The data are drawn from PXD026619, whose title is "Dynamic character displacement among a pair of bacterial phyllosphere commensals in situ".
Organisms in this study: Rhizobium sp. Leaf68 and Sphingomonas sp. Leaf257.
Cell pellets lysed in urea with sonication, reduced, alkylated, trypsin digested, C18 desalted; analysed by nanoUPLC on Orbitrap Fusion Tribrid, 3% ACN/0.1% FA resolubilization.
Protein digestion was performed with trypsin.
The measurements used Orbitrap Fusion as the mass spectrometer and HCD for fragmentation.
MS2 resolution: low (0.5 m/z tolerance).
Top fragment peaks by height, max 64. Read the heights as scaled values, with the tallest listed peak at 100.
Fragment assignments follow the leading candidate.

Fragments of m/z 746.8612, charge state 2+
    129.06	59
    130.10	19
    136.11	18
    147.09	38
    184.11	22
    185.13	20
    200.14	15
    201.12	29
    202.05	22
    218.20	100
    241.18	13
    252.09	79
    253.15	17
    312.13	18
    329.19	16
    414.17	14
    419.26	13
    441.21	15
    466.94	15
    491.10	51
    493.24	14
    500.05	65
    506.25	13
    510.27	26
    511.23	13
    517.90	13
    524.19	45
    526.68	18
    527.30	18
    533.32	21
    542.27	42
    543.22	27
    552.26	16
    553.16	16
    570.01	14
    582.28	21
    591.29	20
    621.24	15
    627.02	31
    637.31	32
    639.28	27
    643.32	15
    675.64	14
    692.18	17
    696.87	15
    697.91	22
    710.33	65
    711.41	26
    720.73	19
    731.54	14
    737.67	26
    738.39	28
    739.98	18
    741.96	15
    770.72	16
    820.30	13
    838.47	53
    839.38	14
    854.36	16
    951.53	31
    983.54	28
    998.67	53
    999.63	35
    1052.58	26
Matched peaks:
- 147.09: y1 +K
- 218.20: y2 +A
- 510.27: y4 +YE
- 639.28: y5 +E
- 710.33: y6 +A
- 838.47: y7 +K
- 951.53: y8 +L
- 1052.58: y9 +T
- 591.29: y10(2+) +E
- 627.02: y11(2+) +A
- 241.18: b2 +(pyro)-QE
- 312.13: b3 +A
- 441.21: b4 +E
- 542.27: b5 +T
- 854.36: b8 +LKA
- 983.54: b9 +E
- 129.06: y1-H2O
- 200.14: y2-H2O
- 201.12: y2-NH3
- 329.19: y3-H2O
- 493.24: y4-NH3
- 524.19: b5-H2O
- 637.31: b6-H2O
- 136.11: immonium Y
- 711.41: y6 isotope
- 839.38: y7 isotope
Proposed peptides: {"(pyro)-QEAETLKAEYEAK": 0.99}
Monoisotopic mass: 1491.7093 Da
Precursor mass error: -1.0 ppm
Intensity explained: 49%
From protein: ATP synthase subunit b (atpF, A0A7Y7QW15)
Precursor neutral mass: 1491.708 Da